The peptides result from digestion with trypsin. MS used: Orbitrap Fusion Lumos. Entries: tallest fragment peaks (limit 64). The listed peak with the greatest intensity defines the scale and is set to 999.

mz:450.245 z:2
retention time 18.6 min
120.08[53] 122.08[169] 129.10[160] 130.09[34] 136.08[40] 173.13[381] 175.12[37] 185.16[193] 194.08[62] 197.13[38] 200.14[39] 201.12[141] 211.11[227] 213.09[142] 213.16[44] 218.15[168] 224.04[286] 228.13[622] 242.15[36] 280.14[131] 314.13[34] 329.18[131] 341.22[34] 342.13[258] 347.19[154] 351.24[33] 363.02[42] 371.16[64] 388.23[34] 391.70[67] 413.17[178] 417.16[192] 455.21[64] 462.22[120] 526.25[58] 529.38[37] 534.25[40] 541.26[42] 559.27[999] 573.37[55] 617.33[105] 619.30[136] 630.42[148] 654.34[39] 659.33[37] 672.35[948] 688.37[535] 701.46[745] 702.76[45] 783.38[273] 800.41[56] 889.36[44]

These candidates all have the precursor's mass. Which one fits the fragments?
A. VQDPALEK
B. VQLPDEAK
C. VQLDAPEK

B, VQLPDEAK. Matches among the b and y ions: 3 for A, 9 for B and 6 for C.

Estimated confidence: 99%
Peak identities:
y2 218.15
y3 347.19
y4 462.22
y5 559.27
y5(2+) 280.14
y6 672.35
y7 800.41
b2 228.13
b3 341.22
y1-H2O 129.10
y1-NH3 130.09
y2-NH3 201.12
y3-H2O 329.18
y5-H2O 541.26
y6-H2O 654.34
y7-NH3 783.38
y7-H2O(2+) 391.70
b2-NH3 211.11
a2 200.14
internal PD 213.09
internal QL 242.15
internal PDE 342.13
internal PDEA 413.17
internal LPDE 455.21